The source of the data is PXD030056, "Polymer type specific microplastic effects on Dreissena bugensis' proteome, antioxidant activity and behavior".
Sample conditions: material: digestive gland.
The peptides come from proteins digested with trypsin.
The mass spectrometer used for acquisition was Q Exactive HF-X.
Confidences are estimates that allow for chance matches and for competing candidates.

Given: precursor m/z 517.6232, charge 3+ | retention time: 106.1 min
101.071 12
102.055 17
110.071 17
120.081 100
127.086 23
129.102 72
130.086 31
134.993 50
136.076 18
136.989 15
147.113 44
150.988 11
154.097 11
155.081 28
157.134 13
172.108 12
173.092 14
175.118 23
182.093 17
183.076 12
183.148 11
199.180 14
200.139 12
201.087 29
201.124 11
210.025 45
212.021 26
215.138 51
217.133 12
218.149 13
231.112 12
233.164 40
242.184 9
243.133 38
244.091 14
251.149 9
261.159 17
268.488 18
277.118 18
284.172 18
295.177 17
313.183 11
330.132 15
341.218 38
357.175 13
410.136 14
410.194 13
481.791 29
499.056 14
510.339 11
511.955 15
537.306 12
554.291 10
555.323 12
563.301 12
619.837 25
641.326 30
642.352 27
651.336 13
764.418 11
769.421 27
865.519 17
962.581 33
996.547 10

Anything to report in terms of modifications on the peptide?
No, nothing to report.

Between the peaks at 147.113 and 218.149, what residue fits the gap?
gap=71.036; residue=alanine (A); residue mass=71.037

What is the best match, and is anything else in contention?
QAILENLKFEFAK 99%

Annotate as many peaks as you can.
a1 at 101.07, immonium E at 102.06, immonium F at 120.08, y1-H2O at 129.10, y1-NH3 at 130.09, y1 at 147.11, a2 at 172.11, b2-H2O at 182.09, b2-NH3 at 183.08, y2-H2O at 200.14, y2-NH3 at 201.12, y2 at 218.15, b3-H2O at 295.18, b3 at 313.18, internal-LEN at 357.18, p-NH3+++ at 511.96, b5-H2O at 537.31, y9-H2O++ at 554.29, y9++ at 563.30, y10++ at 619.84, y5 at 641.33, b6-H2O at 651.34, b7-H2O at 764.42, y6 at 769.42, y8 at 996.55

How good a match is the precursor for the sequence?
The m/z calculates to 517.6241, so the error is -1.7 ppm.

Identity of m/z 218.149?
Ion y2 is the peak at m/z 218.149: the last 2 residues (AK), charge 1+.

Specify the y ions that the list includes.
y1, y2, y5, y6, y8, y9 and y10.